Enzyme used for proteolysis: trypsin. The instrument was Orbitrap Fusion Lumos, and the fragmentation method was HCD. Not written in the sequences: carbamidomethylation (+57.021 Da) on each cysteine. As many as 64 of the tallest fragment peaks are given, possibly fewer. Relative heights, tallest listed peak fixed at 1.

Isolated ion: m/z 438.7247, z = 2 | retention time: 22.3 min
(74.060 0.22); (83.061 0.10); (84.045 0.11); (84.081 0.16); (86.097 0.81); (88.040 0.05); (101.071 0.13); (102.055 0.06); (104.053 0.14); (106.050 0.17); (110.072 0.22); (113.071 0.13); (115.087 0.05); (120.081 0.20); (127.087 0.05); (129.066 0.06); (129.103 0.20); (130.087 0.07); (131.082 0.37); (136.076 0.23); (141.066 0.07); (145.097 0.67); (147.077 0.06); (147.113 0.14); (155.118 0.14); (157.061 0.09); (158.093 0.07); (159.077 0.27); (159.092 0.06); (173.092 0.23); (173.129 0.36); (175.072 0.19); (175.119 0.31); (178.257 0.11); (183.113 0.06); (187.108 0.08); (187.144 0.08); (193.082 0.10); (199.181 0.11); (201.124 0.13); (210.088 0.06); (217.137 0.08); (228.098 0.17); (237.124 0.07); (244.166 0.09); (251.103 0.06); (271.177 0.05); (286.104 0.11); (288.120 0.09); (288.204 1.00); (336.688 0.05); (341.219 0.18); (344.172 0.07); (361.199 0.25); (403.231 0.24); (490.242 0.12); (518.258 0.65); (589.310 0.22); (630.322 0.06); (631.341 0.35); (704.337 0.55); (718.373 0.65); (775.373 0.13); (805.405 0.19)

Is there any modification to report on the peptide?
No, nothing to report.

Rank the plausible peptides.
ASSLDDLR [0.99]

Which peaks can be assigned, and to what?
86.097 imm L/I, 88.040 imm D, 131.082 a2, 141.066 b2-18, 147.077 internal SS-28, 157.061 internal SS-18, 158.093 y1-17, 159.077 b2, 173.129 internal SL-28, 175.072 internal SS, 175.119 y1, 183.113 internal SL-18, 201.124 internal SL, 228.098 b3-18, 271.177 y2-17, 288.204 y2, 403.231 y3, 518.258 y4, 631.341 y5, 718.373 y6, 805.405 y7

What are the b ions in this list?
b2.

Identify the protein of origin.
28S rRNA (cytosine-C(5))-methyltransferase (NSUN5, Q96P11), residues 165 to 172.

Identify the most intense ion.
For m/z 288.204, the assignment is y2: the last 2 residues (LR), charge 1+.